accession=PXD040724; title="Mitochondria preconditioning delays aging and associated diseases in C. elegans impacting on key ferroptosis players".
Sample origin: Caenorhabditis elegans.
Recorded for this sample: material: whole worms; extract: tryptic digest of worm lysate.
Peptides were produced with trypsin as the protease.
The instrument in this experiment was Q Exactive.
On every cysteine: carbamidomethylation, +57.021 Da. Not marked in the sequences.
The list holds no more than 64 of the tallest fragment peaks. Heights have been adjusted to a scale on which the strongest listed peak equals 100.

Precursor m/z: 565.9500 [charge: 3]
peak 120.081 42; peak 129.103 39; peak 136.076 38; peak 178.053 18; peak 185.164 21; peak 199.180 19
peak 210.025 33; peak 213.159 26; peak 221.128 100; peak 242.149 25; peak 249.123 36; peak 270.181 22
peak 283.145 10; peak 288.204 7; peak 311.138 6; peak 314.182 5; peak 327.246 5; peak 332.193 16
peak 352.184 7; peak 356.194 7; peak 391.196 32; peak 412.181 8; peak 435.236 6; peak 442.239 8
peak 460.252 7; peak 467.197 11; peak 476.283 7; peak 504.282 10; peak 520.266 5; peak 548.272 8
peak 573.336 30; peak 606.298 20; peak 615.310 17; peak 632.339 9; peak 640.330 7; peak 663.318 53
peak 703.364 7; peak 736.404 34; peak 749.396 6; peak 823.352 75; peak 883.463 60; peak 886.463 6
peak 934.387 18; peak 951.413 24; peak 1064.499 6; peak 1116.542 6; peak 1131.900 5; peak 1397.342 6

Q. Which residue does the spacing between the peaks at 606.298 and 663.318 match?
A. A difference of 57.020 is observed; it matches glycine (G), residue mass 57.021.

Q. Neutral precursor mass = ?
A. 1694.828 Da, i.e. (m/z − 1.00728) × 3.

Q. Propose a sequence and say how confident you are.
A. IYNLQIQCGGNYPR
ID confidence: confident, 99%

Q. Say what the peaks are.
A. 136.076: imm Y, 356.194: int. NLQ, 391.196: b3, 412.181: y7²⁺, 435.236: y3, 504.282: b4, 606.298: y5, 615.310: b5-NH3, 632.339: b5, 663.318: y6, 823.352: y7, 934.387: y8-NH3, 951.413: y8, 1064.499: y9

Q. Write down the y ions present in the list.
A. y3, y5, y6, y7, y8 and y9.

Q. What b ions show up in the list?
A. b3, b4 and b5.

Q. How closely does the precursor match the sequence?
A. The calculated value is m/z 565.9472, and the resulting error is +4.9 ppm.